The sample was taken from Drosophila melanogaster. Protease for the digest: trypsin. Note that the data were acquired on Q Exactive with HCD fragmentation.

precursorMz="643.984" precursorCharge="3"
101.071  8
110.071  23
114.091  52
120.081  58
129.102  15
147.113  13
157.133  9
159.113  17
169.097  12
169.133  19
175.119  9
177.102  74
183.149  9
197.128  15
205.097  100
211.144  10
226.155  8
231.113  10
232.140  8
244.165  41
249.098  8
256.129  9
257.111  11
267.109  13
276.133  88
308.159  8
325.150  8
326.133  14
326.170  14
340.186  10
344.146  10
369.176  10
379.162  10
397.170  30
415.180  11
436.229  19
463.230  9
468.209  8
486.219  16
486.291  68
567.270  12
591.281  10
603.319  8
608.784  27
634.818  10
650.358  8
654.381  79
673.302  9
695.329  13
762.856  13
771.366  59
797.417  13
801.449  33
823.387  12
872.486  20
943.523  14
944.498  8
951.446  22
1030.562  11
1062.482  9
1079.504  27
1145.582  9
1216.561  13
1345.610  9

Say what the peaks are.
175.119  y1 +R
232.140  y2 +G
436.229  y4 +GF
567.270  y5 +M
695.329  y6 +Q
823.387  y7 +Q
951.446  y8 +Q
1079.504  y9 +Q
1216.561  y10 +H
608.784  y10++
1345.610  y11 +E
673.302  y11++
771.366  y13++ +PV
205.097  b2 +GF
276.133  b3 +A
1062.482  y9-NH3
762.856  y13-NH3++
177.102  a2
169.133  internal PV-CO
183.149  internal LP-CO
197.128  internal PV
211.144  internal LP
249.098  internal EH-H2O
267.109  internal EH
308.159  internal PVE-H2O
326.170  internal PVE
463.230  internal PVEH
101.071  Q immonium
110.071  H immonium
120.081  F immonium

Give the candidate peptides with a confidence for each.
GFALPVEHQQQQMGFGR
Estimated probability: 0.99
Competing matches: nothing close

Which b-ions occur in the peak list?
b2 and b3.

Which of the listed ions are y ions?
y1, y2, y4, y5, y6, y7, y8, y9, y10, y11 and y13.

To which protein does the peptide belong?
FI21105p1 (CG7903-RA, M4YQ43), residues 282 to 298 (shared; other genes: 1).

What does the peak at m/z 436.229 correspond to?
m/z 436.229 is y4: the last 4 residues (GFGR), charge 1+.